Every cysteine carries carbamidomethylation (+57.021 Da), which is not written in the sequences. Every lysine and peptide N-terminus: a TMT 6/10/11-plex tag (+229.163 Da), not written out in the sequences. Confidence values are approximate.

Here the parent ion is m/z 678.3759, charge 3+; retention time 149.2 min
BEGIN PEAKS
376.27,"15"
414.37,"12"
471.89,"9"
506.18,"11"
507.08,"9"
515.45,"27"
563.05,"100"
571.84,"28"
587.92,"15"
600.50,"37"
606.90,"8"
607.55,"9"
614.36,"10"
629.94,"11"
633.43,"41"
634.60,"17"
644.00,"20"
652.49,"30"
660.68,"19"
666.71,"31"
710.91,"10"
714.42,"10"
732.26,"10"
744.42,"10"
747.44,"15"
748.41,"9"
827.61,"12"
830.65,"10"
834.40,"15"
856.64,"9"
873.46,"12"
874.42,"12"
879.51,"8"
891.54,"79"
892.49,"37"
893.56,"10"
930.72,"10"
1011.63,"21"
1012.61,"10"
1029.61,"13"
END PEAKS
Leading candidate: LEELIDSLGSNPFLTR (99%)
Mods: only the fixed ones; Elemental formula: C88[13C]4H150N21[15N]O29; Share of listed intensity explained: 64%; Bond coverage: 8 of 15; From protein: HAUS augmin-like complex subunit 6 (HAUS6, Q7Z4H7); Protein positions: 563-578; Observed mass: 2032.106 Da; Order not fixed by the main ion series: L1-L4, D6-S7, P12-L14, T15-R16
Ions assigned: 563.05 b8-H2O++, 571.84 b8++, 600.50 b9++, 633.43 y5+, 634.60 y5+ isotope, 644.00 b10++, 660.68 y12++, 714.42 b4+, 747.44 y6+, 748.41 y6+ isotope, 827.61 b5+, 834.40 y7+, 873.46 y8-H2O+, 879.51 b14++, 891.54 y8+, 892.49 y8+ isotope, 1011.63 b7-H2O+, 1012.61 b7-H2O+ isotope, 1029.61 b7+

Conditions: This sample is of Homo sapiens origin. Enzyme: trypsin. Fragmentation by CID; spectra measured on Orbitrap Fusion. Fragment m/z values are accurate only to about 0.5.